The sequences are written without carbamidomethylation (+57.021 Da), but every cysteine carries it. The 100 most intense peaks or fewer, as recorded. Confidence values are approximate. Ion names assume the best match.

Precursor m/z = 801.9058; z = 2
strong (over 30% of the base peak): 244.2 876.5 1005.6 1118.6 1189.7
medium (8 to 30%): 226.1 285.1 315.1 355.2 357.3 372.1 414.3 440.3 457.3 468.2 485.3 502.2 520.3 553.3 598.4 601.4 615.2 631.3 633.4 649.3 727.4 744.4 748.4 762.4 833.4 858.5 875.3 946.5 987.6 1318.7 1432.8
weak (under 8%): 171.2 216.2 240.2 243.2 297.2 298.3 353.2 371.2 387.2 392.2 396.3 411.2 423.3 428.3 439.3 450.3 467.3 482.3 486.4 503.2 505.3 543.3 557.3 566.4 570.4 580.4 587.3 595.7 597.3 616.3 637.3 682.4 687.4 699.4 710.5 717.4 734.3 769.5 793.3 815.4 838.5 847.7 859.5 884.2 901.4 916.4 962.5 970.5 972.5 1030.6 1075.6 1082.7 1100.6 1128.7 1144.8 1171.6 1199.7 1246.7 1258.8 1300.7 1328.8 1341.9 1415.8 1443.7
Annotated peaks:
* 244.2 = y2
* 357.3 = y3
* 486.4 = y4
* 601.4 = y5
* 748.4 = y6
* 876.5 = y7
* 1005.6 = y8
* 1118.6 = y9
* 1189.7 = y10
* 1318.7 = y11
* 1432.8 = y12
* 171.2 = b2
* 285.1 = b3
* 414.3 = b4
* 485.3 = b5
* 598.4 = b6
* 727.4 = b7
* 1246.7 = b11
* 226.1 = y2-H2O
* 858.5 = y7-H2O
* 987.6 = y8-H2O
* 1171.6 = y10-H2O
* 1300.7 = y11-H2O
* 396.3 = b4-H2O
* 467.3 = b5-H2O
* 468.2 = b5-NH3
* 580.4 = b6-H2O
* 710.5 = b7-NH3
* 838.5 = b8-NH3
* 457.3 = a5
* 570.4 = a6
* 699.4 = a7
Rank 1: GINEALEQFDEIPK
ID confidence: 0.99
PTMs: none
Elemental formula: C71H111N17O25
Theoretical neutral mass: 1601.7937 Da
Precursor error: +2.1 ppm
Explained intensity: 59%
Bonds covered: 11 of 13

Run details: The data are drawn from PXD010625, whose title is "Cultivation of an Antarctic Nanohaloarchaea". The sample: run type: fraction series; organism: Candidatus Nanohaloarchaeum antarcticus with Halorubrum lacusprofundi (enrichment co-culture); material: cells (whole cell protein extract); extract: SDS-PAGE gel slice, in-gel trypsin digest; fraction: gel slice 52-95 kDa. The protease used was trypsin. Acquisition instrument: Orbitrap Fusion Lumos. Fragment m/z values are accurate only to about 0.5.